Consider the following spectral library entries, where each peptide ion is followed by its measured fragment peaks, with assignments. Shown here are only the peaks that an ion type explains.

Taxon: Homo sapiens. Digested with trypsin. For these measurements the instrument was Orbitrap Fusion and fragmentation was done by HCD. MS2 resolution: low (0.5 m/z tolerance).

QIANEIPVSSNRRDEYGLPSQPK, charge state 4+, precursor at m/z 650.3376
[129.15]=12.2 y1-H2O
[147.14]=6.1 y1
[214.12]=20.9 a2
[224.15]=4.2 b2-H2O
[226.11]=7.6 y2-H2O
[242.17]=4.8 b2
[244.20]=27.4 y2
[644.24]=80.3 y17^3+ or b17^3+
[682.03]=41.2 y18^3+ or b18^3+
[762.89]=28.9 y20^3+
[786.75]=100.0 y21^3+
[965.79]=21.1 y17^2+ or b17^2+
Confidence: very high, 99%

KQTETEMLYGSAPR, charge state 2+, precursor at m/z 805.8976
[136.10]=29.6 Y immonium
[175.15]=15.8 y1
[239.19]=20.3 b2-H2O
[240.25]=33.6 b2-NH3
[257.21]=17.4 b2
[272.19]=12.4 y2
[343.22]=11.0 y3
[487.33]=29.7 b4 or y5
[512.33]=13.8 y9^2+
[650.43]=39.7 y6
[848.50]=14.6 b7
[894.52]=39.9 y8
[961.65]=12.9 b8
[1023.54]=20.9 y9
[1124.62]=49.6 y10
[1125.60]=21.3 y10 isotope
[1253.64]=25.6 y11
[1254.67]=12.9 y11 isotope
[1354.71]=100.0 y12
[1355.70]=49.7 y12 isotope
[1465.78]=11.7 y13-NH3
[1482.77]=24.4 y13
[1483.74]=13.9 y13 isotope
Confidence: very high, 99%

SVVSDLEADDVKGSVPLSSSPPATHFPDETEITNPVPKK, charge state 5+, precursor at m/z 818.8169
[129.16]=9.8 y1-H2O
[159.15]=86.6 a2
[187.17]=50.3 b2
[286.25]=10.3 b3
[372.31]=42.0 y3
[454.30]=7.0 y4-NH3
[488.41]=6.9 b5
[568.47]=15.4 y5
[569.44]=7.3 y5 isotope
[682.47]=7.3 y6
[706.85]=19.2 y19^3+
[783.56]=15.2 y7
[863.91]=14.8 y24^3+
[1011.35]=24.2 y18^2+
[1059.90]=100.0 y19^2+
[1103.02]=9.6 y20^2+
[1146.87]=13.1 y21^2+
[1190.42]=39.3 y22^2+
[1247.06]=9.4 y23^2+
[1295.50]=23.9 y24^2+
[1315.70]=7.2 b13
[1467.86]=12.9 y13
[1468.81]=12.8 y13 isotope
Confidence: very high, 98%

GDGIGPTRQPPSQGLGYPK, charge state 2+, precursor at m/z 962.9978
[129.14]=10.7 y1-H2O
[136.13]=7.8 Y immonium
[147.15]=8.0 y1
[226.16]=14.6 y2-H2O
[244.25]=74.3 y2
[315.19]=3.5 a4
[407.32]=9.0 y3
[464.28]=14.6 y4
[465.23]=3.1 y4 isotope
[577.41]=4.1 y5
[580.42]=4.9 b7-H2O
[634.43]=8.5 y6
[731.52]=7.5 b15^2+
[754.49]=9.1 b8
[760.12]=23.5 b16^2+
[792.18]=13.9 y15^2+
[841.47]=10.1 b17^2+
[877.28]=100.0 y17^2+
[882.53]=24.4 b9
[883.69]=10.7 b9 isotope
[953.90]=15.1 prec-H2O^2+
[1043.64]=22.4 y10
[1044.64]=6.1 y10 isotope
[1154.69]=3.8 y11-NH3
[1163.68]=4.4 b12
[1291.74]=7.3 b13
[1292.77]=4.6 b13 isotope
[1348.76]=5.3 b14
[1433.91]=4.7 a15
[1461.80]=6.8 b15
[1462.86]=3.3 b15 isotope
[1518.88]=8.5 b16
[1519.89]=4.4 b16 isotope
[1653.94]=12.1 a17
[1681.92]=27.9 b17
[1682.96]=15.3 b17 isotope
Confidence: very high, 99%